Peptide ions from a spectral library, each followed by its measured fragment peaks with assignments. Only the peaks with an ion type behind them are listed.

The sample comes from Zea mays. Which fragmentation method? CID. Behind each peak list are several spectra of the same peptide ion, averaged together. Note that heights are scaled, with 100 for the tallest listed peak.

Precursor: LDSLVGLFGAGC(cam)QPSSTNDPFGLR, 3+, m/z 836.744
[595.784,100%] = y11 2+, [1190.564,99%] = b12, [906.399,86%] = y17 2+ M+1, [698.398,85%] = b7, [905.897,71%] = y17 2+,
[991.455,56%] = y19 2+ M+1, [589.336,43%] = y5, [528.290,40%] = b5, [990.953,37%] = y19 2+, [680.387,36%] = b7-H2O,
[818.403,33%] = y7, [1006.483,33%] = y9, [585.314,33%] = b6, [919.456,32%] = y8, [845.461,29%] = b8,
[429.227,29%] = b4, [973.523,24%] = b10, [415.211,19%] = internal DSLV, [1093.510,19%] = y10, [1318.633,18%] = b13,
[804.373,18%] = y15 2+ M+1, [897.388,17%] = y17-NH3 2+, [759.832,17%] = y14-NH3 2+, [827.450,17%] = b8-H2O, [567.304,17%] = b6-H2O,
[902.484,16%] = b9, [704.365,16%] = y6, [670.397,16%] = a7, [500.300,16%] = a5, [659.814,16%] = y12 2+,
[460.225,16%] = y8 2+, [823.860,13%] = y16-NH3 2+, [411.215,11%] = b4-H2O, [982.437,10%] = y19-NH3 2+, [803.859,10%] = y15 2+
Match probability: 99%